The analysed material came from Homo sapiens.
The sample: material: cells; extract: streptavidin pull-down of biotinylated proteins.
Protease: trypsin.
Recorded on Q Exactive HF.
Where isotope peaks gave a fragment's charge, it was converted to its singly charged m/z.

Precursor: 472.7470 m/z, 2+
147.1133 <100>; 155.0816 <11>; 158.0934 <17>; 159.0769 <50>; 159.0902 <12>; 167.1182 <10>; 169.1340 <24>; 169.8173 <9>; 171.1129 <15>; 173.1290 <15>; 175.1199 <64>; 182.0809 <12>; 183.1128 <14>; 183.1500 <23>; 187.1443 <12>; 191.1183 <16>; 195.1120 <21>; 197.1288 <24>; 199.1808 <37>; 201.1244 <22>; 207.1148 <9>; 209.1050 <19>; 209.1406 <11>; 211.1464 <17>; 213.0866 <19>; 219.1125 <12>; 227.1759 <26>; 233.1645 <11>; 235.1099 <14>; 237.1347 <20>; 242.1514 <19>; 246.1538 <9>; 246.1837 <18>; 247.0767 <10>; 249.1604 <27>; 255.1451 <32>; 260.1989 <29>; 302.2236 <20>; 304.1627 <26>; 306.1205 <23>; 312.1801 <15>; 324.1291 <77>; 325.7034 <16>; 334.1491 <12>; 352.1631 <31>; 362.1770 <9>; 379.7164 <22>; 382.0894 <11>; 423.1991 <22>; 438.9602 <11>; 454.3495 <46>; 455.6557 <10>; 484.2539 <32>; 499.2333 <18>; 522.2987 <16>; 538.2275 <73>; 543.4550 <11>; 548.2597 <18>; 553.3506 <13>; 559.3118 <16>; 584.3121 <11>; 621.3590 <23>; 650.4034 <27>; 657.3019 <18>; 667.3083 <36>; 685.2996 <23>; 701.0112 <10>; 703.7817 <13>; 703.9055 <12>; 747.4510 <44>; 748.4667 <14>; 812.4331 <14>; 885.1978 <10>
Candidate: DAHVDFLK
P(correct): 99%
Could also be: none close
Theoretical neutral mass: 943.4763 Da | Error: +3.3 ppm | Matched intensity: 34% | Backbone bonds with an ion: 6 of 7 | Species: Homo sapiens | Precursor neutral mass: 943.479 Da
Identified fragments:
m/z 147.1133: y1
m/z 159.0769: a2
m/z 260.1989: y2
m/z 306.1205: b3-H2O
m/z 324.1291: b3
m/z 334.1491: b6-H2O++
m/z 352.1631: internal-HVD
m/z 379.7164: y6++
m/z 423.1991: b4
m/z 499.2333: internal-HVDF
m/z 522.2987: y4
m/z 538.2275: b5
m/z 621.3590: y5
m/z 657.3019: a6
m/z 685.2996: b6
m/z 812.4331: y7-NH3